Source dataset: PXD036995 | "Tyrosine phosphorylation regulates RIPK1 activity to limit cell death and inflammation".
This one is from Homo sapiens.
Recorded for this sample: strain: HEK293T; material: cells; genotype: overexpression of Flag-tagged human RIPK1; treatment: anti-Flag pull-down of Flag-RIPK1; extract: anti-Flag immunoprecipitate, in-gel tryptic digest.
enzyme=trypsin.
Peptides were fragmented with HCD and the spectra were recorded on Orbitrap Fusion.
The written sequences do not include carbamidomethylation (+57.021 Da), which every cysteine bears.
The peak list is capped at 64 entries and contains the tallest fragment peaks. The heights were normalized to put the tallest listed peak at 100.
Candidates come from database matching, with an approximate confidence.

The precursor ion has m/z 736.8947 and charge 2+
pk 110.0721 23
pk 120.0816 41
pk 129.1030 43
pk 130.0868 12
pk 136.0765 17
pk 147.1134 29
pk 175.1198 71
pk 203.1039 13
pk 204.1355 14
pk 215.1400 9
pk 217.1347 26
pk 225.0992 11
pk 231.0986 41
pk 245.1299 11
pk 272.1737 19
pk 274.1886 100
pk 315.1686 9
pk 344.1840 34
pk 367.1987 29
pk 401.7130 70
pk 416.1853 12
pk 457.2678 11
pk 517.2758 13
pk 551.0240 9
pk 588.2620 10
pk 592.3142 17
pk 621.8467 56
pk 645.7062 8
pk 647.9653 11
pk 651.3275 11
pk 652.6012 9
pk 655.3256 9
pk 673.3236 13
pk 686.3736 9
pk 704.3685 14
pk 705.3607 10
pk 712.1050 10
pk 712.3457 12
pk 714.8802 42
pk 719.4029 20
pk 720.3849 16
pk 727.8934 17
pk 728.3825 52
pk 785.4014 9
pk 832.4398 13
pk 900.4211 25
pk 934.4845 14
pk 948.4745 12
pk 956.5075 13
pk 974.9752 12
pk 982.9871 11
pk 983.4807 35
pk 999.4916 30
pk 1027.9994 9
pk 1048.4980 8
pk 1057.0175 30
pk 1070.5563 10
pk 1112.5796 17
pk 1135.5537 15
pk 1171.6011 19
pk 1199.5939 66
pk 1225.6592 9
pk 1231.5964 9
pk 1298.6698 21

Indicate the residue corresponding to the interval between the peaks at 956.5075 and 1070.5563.
Gap 114.0488: asparagine (N), residue mass 114.0429.

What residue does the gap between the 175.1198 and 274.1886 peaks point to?
The gap comes to 99.0688. The residue that fits is valine (V), residue mass 99.0684.

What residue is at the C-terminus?
Arginine, symbol R.

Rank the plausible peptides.
TELLVDRENEVR
ID confidence: secure, 99%

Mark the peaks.
y2 at 274.1886; y1 at 175.1198; y6++ at 401.7130; b10 at 1199.5939; y10++ at 621.8467; precursor-NH3++ at 728.3825; b2 at 231.0986; b3 at 344.1840; y8-NH3 at 999.4916; y7-NH3 at 900.4211; b11 at 1298.6698; a10 at 1171.6011; precursor-H2O++ at 727.8934; y9-NH3 at 1112.5796; a2 at 203.1039; y4 at 517.2758; b8 at 956.5075; b4 at 457.2678; b9 at 1070.5563; y6-NH3 at 785.4014; y10-NH3 at 1225.6592; y11++ at 686.3736

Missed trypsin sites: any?
No cut occurred after R7, so the count is 1.